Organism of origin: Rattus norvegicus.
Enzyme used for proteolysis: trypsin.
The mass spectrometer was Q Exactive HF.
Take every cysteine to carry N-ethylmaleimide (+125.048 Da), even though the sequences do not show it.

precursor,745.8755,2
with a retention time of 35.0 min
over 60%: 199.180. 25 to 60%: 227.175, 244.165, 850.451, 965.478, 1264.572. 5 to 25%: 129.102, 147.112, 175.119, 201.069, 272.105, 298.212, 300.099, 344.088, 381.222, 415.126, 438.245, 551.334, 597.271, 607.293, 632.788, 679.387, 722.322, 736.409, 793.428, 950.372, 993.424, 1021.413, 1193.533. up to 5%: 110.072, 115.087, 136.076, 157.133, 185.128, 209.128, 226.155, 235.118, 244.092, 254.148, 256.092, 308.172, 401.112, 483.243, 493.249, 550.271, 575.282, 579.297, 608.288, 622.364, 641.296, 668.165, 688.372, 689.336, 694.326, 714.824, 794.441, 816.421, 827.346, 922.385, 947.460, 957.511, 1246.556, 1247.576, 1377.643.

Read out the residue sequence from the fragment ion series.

Charge 2+ and m/z 745.8755 put the neutral mass of the precursor at 1489.736 Da.

Stepping through the y ions from the C-terminus, beginning from water plus a proton (19.018):
y1 147.112: +128.094 = K
y2 244.165: +97.053 = P
y3 381.222: +137.057 = H
y4 438.245: +57.023 = G
y6 622.364: +184.119 = a mass that would fit A + L/I
y7 679.387: +57.023 = G
y8 736.409: +57.022 = G
y9 793.428: +57.019 = G
y10 850.451: +57.023 = G
y11 965.478: +115.027 = D
y12 1193.533: +228.055 = C(+125.05)
y13 1264.572: +71.039 = A
y14 1377.643: +113.071 = L/I
Subtract the last y ion from the whole peptide (MH+): 113.10 = L/I

b ladder as read from the N-terminus, with a proton (1.007) as the base:
b2 227.175: +226.168 = possibly L/I + L/I
b3 298.212: +71.037 = A
b5 641.296: +343.084 = a mass that would fit C(+125.05) + D
b(n) 1247.576: +606.280 = a gap, not read here
The last b ion falls 225.16 short of MH+ minus water, which corresponds to a mass that would fit K + P

Together the steps give LLACDGGGG(184.119 Da)GHPK, with each open stretch written as its mass. Read L as L or I.

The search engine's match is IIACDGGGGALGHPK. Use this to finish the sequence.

184.119 = AL (calculated 184.121)
Total: 1489.735 Da calculated, 1489.736 Da from the precursor.

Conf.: 99%
Identified fragments: immonium H (110.072), y1-18 (129.102), y1 (147.112), internal-IA-28 (157.133), internal-IA (185.128), a2 (199.180), y2-18 (226.155), b2 (227.175), internal-HP (235.118), y2 (244.165), internal-AC-28 (272.105), b3 (298.212), internal-AC (300.099), internal-LGH (308.172), internal-CD (344.088), y3 (381.222), internal-CDG (401.112), internal-ACD (415.126), y4 (438.245), y11(2+) (483.243), y12(2+) (597.271), y6 (622.364), y13(2+) (632.788), b5 (641.296), y7 (679.387), y14(2+) (689.336), y8 (736.409), y9 (793.428), y10 (850.451), y11-18 (947.460), y11 (965.478), y12 (1193.533), y13-18 (1246.556), b13 (1247.576), y13 (1264.572), y14 (1377.643)